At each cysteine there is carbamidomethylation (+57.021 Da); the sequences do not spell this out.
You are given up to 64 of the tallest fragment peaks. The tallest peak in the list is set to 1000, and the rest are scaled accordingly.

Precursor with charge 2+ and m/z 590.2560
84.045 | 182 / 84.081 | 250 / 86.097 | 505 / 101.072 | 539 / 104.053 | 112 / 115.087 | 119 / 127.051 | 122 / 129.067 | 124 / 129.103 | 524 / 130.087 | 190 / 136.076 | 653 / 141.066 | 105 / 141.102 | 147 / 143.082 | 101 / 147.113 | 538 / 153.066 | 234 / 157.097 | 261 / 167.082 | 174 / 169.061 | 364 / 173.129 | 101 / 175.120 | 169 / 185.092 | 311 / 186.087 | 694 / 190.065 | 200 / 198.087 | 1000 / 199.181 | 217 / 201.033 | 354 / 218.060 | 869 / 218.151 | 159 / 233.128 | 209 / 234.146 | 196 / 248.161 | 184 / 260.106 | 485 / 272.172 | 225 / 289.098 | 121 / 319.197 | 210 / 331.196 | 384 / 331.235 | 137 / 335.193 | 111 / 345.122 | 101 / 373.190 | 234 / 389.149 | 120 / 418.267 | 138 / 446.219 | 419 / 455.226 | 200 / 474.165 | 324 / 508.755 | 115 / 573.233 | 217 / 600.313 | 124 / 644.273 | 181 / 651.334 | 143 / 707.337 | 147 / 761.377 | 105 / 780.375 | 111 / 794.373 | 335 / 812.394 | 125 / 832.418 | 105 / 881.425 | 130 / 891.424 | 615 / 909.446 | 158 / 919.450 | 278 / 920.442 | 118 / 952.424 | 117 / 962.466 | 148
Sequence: GCAPSCEVATK - confident
Elemental formula: C46H78N14O18S2; Error: -7.2 ppm; Explained intensity: 37%; Source protein: UPAR/Ly6 domain-containing protein (LOC102899673, A0ABI7VXQ9); Position in protein: 67-77; Organism: Felis catus; Measured neutral mass: 1178.497 Da
Identified fragments: {"y_1": 147.11, "y_2": 248.16, "y_3": 319.20, "y_4": 418.27, "y_6": 707.34, "y_7": 794.37, "y_8": 891.42, "y_8++": 446.22, "y_9": 962.47, "b_2": 218.06, "b_3": 289.10, "y_1-H2O": 129.10, "y_1-NH3": 130.09, "a_2": 190.07, "int PSC": 345.12, "int CEV": 389.15, "int PSCE": 474.17, "int PSCEV": 573.23, "int PSCEVA": 644.27, "immonium E-H2O": 84.05, "immonium K-NH3": 84.08}

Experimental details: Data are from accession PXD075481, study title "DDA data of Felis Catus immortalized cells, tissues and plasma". The sample comes from Felis catus. Recorded for this sample: material: brain tissue; health: healthy. Protease for the digest: trypsin. Setup: Q Exactive HF, HCD.